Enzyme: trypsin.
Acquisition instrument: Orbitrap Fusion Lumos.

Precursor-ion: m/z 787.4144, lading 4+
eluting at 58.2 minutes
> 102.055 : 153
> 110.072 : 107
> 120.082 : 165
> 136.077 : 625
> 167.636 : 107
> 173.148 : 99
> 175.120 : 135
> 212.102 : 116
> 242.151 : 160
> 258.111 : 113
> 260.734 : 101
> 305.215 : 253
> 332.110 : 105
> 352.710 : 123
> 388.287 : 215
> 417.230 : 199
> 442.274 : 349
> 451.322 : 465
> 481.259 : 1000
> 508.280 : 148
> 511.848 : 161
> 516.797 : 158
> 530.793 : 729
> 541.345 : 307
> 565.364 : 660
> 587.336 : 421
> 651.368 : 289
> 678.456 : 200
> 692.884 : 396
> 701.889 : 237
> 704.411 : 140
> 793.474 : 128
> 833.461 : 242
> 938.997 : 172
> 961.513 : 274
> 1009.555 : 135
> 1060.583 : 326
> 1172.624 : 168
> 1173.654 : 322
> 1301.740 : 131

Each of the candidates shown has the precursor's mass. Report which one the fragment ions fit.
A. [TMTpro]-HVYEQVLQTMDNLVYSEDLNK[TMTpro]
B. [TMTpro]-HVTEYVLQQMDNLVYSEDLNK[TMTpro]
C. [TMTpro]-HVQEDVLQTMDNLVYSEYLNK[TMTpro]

Which one? A, [TMTpro]-HVYEQVLQTMDNLVYSEDLNK[TMTpro]. The counts of b and y ions that match are 22 for A, 10 for B and 5 for C.

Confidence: very high
Assignments:
  102.055 immonium E
  110.072 immonium H
  136.077 immonium Y
  242.151 internal-LQ
  258.111 internal-EQ
  305.215 cleaved tag
  332.110 internal-SED
  352.710 b3(2+)
  417.230 b4(2+)
  442.274 b1
  451.322 y1
  481.259 b5(2+)
  530.793 b6(2+)
  541.345 b2
  565.364 y2
  587.336 b7(2+)
  651.368 b8(2+)
  678.456 y3
  692.884 y9(2+)
  701.889 b9(2+)
  704.411 b3
  793.474 y4
  833.461 b4
  961.513 b5
  1009.555 y6
  1060.583 b6
  1172.624 y7
  1173.654 b7
  1301.740 b8